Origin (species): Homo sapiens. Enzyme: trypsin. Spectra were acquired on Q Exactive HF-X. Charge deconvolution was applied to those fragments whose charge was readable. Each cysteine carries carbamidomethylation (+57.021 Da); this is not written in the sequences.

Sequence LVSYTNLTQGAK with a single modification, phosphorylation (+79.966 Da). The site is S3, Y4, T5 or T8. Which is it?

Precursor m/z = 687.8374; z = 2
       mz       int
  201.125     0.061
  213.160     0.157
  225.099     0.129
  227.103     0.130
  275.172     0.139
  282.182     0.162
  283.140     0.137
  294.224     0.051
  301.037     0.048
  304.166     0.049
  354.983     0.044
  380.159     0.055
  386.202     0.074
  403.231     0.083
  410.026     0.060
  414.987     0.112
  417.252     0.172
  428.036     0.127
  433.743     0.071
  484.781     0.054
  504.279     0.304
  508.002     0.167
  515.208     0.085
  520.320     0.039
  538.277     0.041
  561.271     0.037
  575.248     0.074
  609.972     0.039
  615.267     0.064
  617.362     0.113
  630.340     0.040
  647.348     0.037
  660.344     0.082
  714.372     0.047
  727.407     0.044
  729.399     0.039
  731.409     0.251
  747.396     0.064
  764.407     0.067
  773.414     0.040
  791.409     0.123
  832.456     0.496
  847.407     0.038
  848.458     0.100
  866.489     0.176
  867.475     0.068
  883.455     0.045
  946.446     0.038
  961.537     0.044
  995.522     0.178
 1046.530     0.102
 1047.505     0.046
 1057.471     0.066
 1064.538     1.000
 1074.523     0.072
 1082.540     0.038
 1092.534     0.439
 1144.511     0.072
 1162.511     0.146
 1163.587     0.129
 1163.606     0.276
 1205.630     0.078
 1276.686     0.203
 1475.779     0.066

The ion evidence from b_3 at 380.159 and y_9 at 995.522 matches a modified S3 and not a modification on Y4. The evidence from b_3 at 380.159, y_8 at 832.456 and y_9 at 995.522 fits S3 and not T5. ion(s): y_5 at 504.279, y_7 at 731.409 and y_8 at 832.456 | fits: S3 | does not fit: T8. The peptide is LVS[+79.9663]YTNLTQGAK; the site is S3.

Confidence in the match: 0.99
Fragment assignments: y_10-98 1064.538, y_8 832.456, y_5 504.279, y_11-98 1163.606, y_7 731.409, y_9 995.522, b_3-98 282.182, b_2 213.160, y_10 1162.511, y_3 275.172, y_6 617.362, y_4 403.231, y_4-17 386.202, y_10-18 1144.511, y_2-17 201.125, b_3 380.159, b_7-98 773.414